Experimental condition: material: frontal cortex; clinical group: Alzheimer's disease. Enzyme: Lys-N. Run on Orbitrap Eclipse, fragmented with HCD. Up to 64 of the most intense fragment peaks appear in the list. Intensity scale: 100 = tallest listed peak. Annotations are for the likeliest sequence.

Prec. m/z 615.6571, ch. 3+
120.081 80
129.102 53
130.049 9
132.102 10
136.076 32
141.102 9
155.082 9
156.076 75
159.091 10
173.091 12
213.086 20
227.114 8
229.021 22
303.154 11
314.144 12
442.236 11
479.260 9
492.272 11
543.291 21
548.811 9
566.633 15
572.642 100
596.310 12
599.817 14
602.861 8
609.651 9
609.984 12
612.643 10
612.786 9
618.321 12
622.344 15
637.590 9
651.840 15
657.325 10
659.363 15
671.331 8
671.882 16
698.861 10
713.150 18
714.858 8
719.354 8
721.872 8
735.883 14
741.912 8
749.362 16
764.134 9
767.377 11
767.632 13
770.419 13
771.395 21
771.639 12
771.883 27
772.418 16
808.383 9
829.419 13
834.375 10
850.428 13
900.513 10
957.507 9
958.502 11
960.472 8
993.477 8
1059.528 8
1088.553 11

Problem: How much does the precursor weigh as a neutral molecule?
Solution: The expression (m/z − 1.00728) × 3 evaluates to 1843.949 Da.

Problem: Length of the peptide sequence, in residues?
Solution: The peptide is 16 residues long.

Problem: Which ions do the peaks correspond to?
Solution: 572.642 is y15³⁺ | 120.081 is immonium F | 543.291 is y5 | 771.395 is b14²⁺ | 671.882 is y12²⁺ | 622.344 is y11²⁺ | 651.840 is b11²⁺ | 735.883 is b13²⁺ | 770.419 is y7 | 609.984 is precursor-NH3³⁺ | 492.272 is y9²⁺ | 657.325 is y6 | 609.651 is precursor-H2O³⁺ | 548.811 is y10²⁺ | 130.049 is b1

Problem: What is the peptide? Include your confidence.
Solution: (+42.01)-SGC(+57.02)RVFIGRLNPAARE, 99%